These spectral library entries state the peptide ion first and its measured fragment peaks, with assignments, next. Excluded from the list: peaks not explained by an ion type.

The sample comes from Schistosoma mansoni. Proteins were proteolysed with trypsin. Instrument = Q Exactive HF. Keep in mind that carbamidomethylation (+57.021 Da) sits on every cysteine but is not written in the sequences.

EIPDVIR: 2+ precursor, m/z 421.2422
70.066=498 = imm. P;
72.081=202 = imm. V;
84.045=46 = imm. E-H2O;
86.097=410 = imm. L/I;
102.055=55 = a(1);
175.119=133 = y(1);
185.092=37 = internal-PD-CO;
213.087=102 = internal-PD;
215.139=612 = a(2);
225.123=42 = b(2)-H2O;
243.133=36 = b(2);
271.176=11 = y(2)-NH3;
288.203=41 = y(2);
312.155=57 = internal-PDV;
387.270=379 = y(3);
485.274=12 = y(4)-NH3;
502.297=547 = y(4);
582.324=21 = y(5)-NH3;
599.350=1000 = y(5)
Match confidence: high, 99%

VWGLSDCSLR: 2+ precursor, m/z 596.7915
159.091=72 = imm. W;
175.119=43 = y(1);
258.159=104 = a(2);
286.154=48 = b(2);
343.176=55 = b(3);
375.234=16 = y(3);
535.264=126 = y(4);
650.294=45 = y(5);
737.322=213 = y(6);
850.404=59 = y(7);
889.420=20 = y(8)-H2O;
890.404=15 = y(8)-NH3;
907.429=1000 = y(8);
1093.497=62 = y(9)
Match confidence: high, 99%